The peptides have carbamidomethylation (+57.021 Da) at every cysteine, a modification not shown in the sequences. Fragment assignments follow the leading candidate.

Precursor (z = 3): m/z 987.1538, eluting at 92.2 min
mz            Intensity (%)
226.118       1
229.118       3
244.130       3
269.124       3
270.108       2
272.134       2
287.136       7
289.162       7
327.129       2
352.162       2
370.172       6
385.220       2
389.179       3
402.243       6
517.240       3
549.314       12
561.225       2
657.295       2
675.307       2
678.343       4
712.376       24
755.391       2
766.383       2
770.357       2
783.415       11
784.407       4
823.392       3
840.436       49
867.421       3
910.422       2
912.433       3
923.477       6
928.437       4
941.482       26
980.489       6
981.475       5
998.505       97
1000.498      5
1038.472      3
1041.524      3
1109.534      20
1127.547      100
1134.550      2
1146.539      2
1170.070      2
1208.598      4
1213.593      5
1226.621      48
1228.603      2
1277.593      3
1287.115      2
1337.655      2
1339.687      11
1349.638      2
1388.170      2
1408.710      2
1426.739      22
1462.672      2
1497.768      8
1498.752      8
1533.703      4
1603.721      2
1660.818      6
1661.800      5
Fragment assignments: 1127.547 y10 | 998.505 y9 | 840.436 y7 | 1226.621 y11 | 941.482 y8 | 712.376 y5 | 1426.739 y13 | 1109.534 y10-H2O | 549.314 y4 | 783.415 y6 | 1339.687 y12 | 1497.768 y14 | 287.136 b3 | 289.162 y2 | 1660.818 y15 | 402.243 y3 | 370.172 b4-H2O | 980.489 y9-H2O | 923.477 y8-H2O | 981.475 b18++ | 1000.498 y18-NH3++ | 1533.703 b14 | 1208.598 y11-H2O | 517.240 b5-H2O | 269.124 b3-H2O | 229.118 internal-LD | 244.130 internal-DK | 867.421 b16++ | 1408.710 y13-H2O | 675.307 b7-H2O | 270.108 b3-NH3 | 385.220 y3-NH3 | 1462.672 b13 | 272.134 y2-NH3 | 766.383 y6-NH3 | 1603.721 b15-NH3
Interpretation: GQTTFSASYLDKYASLVEGTGAYFLNR
Assignment confidence: 99%
Modifications: none | Molecular formula: C134H199N33O43 | Calculated mass: 2958.4400 Da | Error: -0.1 ppm | Matched intensity: 87% | Backbone bonds with an ion: 15 of 26 | Protein match: superoxide dismutase (SMACR_00396, A0A8S8ZVL3) | Location: 135-161 | Measured neutral mass: 2958.440 Da

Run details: The sample analysed here came from Sordaria macrospora. Experimental condition: strain: R19027 (wild type); genotype: wild type; genome: PRJNA391581; material: mycelium; time: 7 days; medium: BMM liquid medium; method: trypsin digestion, pH 8. The peptides come from proteins digested with trypsin.